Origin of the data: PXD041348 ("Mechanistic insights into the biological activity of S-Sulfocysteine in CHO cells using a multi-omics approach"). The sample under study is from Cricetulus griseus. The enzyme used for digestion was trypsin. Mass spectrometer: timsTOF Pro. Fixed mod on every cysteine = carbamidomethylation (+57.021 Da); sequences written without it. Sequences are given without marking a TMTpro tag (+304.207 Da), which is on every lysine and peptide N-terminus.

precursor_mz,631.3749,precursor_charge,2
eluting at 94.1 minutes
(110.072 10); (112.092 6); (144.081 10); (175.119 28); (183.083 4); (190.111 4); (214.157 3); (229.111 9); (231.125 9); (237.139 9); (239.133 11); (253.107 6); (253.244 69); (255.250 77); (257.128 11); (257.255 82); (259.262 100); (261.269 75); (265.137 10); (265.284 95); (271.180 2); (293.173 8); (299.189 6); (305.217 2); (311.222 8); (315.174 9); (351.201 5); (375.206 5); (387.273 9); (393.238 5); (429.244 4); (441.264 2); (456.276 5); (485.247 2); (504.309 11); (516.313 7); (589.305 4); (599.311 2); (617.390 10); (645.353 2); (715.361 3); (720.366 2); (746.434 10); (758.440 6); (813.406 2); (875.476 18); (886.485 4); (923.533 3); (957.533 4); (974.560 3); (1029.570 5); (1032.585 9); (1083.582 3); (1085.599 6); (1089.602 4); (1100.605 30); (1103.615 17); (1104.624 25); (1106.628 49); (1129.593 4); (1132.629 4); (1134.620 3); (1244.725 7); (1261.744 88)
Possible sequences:
* AQIEEVLR (confidence 90%)
Chemical formula: C49[13C]7H97N13[15N]2O17 | Error: -0.8 ppm | Bond coverage: 7 of 7 | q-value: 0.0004 | Stretches of unproven order: none
Annotation: y1 at 175.119 | y3 at 387.273 | y4 at 516.313 | y5 at 645.353 | y6 at 758.440 | y7 at 886.485 | b2 at 504.309 | b3 at 617.390 | b4 at 746.434 | b5 at 875.476 | b6 at 974.560 | y2-NH3 at 271.180 | b6-NH3 at 957.533 | parent at 1261.744